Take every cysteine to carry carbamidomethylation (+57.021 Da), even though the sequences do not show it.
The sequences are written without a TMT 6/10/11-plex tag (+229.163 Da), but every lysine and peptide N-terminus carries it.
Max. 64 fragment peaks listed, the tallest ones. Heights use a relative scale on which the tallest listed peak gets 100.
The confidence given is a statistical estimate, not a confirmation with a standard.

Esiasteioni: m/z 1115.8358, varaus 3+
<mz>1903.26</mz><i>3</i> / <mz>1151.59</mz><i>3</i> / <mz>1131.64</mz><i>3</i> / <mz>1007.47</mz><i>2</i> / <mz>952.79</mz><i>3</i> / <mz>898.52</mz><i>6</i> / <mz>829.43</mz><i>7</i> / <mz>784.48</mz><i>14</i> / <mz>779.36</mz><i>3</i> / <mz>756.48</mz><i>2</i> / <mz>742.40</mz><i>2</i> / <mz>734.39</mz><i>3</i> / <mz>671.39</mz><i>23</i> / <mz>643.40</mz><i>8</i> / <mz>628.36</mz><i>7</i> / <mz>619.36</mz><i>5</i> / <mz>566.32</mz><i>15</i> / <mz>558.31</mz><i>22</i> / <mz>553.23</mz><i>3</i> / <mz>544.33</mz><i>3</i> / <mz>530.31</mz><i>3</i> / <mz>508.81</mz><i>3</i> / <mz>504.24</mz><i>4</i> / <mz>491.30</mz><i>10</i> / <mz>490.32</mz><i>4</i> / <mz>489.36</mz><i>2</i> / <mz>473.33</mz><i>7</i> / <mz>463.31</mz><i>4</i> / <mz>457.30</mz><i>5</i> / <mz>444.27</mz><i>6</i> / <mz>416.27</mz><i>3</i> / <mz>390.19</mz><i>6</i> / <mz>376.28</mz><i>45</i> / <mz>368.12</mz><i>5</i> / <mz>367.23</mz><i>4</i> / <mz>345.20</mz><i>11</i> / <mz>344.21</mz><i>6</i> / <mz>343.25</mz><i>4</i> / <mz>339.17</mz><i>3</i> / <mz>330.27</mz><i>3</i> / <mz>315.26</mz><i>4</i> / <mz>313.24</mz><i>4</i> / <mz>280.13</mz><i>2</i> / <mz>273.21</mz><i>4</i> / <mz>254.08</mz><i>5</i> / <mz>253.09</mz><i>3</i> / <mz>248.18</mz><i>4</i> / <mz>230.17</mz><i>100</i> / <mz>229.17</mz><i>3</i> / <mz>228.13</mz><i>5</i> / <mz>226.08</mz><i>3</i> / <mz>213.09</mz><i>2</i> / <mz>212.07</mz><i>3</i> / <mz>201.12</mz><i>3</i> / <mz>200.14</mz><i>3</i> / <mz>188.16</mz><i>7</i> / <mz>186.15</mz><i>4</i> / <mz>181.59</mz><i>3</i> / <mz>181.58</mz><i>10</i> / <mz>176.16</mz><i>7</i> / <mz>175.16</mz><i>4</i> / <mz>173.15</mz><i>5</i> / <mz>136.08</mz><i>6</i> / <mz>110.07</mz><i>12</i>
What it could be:
1. DVNLINS(+79.97)S(+79.97)DINLEDNNEDISNHDK 85%
Formula: C126[13C]8H217N35[15N]2O58P2
Monoisotopic mass: 3344.4853 Da
Bonds covered: 11 of 23
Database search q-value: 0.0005
Order not shown by the fragments: S7-I19
Peak assignments:
y1+: 376.28
y2+: 491.30
y3+: 628.36
y4+: 742.40
y5+: 829.43
b1+: 345.20
b2+: 444.27
b3+: 558.31
b4+: 671.39
b5+: 784.48
b6+: 898.52
a2+: 416.27
a3+: 530.31
a4+: 643.40
a5+: 756.48
Imm-H: 110.07
tag ion: 230.17

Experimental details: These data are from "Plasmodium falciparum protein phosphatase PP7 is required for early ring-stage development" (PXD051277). Organism: Plasmodium falciparum 3D7. Conditions of this sample: strain: 3D7 DiCre PP7-HA:loxP; material: schizonts (saponin-lysed parasite pellet); medium: RPMI 1640 with Albumax II in human erythrocytes; extract: SMOAC phosphopeptide enrichment, basic reversed-phase fractionation; tmt channels: vehicle (DMSO) vs rapamycin-induced PP7 disruption, 5 each; fraction: fraction 4. Protein digestion was performed with trypsin. The instrument in this experiment was Orbitrap Eclipse; ions were fragmented by HCD.